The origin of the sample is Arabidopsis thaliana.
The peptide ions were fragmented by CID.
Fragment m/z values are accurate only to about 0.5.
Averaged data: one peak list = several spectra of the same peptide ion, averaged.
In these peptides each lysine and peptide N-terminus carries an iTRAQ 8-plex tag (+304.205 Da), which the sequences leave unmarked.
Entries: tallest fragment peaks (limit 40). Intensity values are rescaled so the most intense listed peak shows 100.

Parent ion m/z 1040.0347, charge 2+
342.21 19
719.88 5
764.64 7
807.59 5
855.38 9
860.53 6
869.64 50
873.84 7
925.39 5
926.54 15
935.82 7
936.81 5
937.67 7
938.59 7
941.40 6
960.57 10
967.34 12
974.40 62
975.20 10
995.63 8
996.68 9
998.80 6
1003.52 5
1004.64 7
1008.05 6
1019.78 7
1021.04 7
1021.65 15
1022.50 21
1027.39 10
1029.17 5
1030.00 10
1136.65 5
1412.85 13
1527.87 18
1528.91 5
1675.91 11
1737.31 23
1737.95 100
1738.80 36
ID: VGGFAAEEAM(+15.99)EDPIPIL (fairly high)
Chemical formula: C86[13C]7H147N20[15N]O30S
Calculated mass: 2078.0549 Da
Intensity explained: 39%
Bonds covered: 6 of 16
Order not shown by the fragments: G2-A6, E7-A9, M10-E11, P13-I14, P15-L17
Annotated peaks:
1737.95 → b14
1738.80 → b14+i
342.21 → y3
1527.87 → b12
1412.85 → b11
1675.91 → y16
996.68 → y9-18
1528.91 → b12+i
807.59 → b6
925.39 → y8-18
1136.65 → b9